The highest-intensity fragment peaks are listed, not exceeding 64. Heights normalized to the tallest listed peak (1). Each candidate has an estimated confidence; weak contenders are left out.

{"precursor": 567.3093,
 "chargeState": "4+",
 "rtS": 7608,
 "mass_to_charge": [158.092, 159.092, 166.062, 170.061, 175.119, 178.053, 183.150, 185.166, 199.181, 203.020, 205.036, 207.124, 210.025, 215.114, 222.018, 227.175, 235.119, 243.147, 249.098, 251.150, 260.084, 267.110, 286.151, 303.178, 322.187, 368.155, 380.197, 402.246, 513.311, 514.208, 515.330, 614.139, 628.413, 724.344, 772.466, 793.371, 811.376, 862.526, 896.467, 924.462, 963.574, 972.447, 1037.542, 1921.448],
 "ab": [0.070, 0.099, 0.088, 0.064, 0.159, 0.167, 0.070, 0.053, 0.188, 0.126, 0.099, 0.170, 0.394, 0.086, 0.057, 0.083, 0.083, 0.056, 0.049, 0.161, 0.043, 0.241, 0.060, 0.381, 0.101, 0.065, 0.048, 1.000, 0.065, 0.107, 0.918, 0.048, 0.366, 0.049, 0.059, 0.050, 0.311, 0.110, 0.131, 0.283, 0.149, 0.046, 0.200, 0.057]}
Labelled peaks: y1-NH3 (158.092) | y1 (175.119) | internal IL-CO (199.181) | internal PH-CO (207.124) | y2-NH3 (215.114) | internal IL (227.175) | internal PH (235.119) | b4-NH3^2 (249.098) | internal LH (251.150) | internal HE (267.110) | y3-NH3 (286.151) | y3 (303.178) | internal HET (368.155) | y4 (402.246) | b4 (514.208) | y5 (515.330) | y6 (628.413) | b6 (724.344) | b7-H2O (793.371) | b7 (811.376) | y8 (862.526) | a8 (896.467) | b8 (924.462) | y9 (963.574) | b9 (1037.542)
Candidate: C(+39.99)DVRPISILHETPHLLVAGR
Certainty: 70%
Precursor neutral mass: 2265.208 Da

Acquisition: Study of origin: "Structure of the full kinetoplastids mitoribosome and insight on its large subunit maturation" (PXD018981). The study's record names Leishmania tarentolae and Trypanosoma cruzi cruzi. Proteins precipitated in cold ammonium acetate/methanol, digested with trypsin, analysed by nanoLC-MS/MS on a Q Exactive Plus with EASY-nanoLC 1000, label-free. The peptides result from digestion with trypsin. Fragmentation technique: HCD.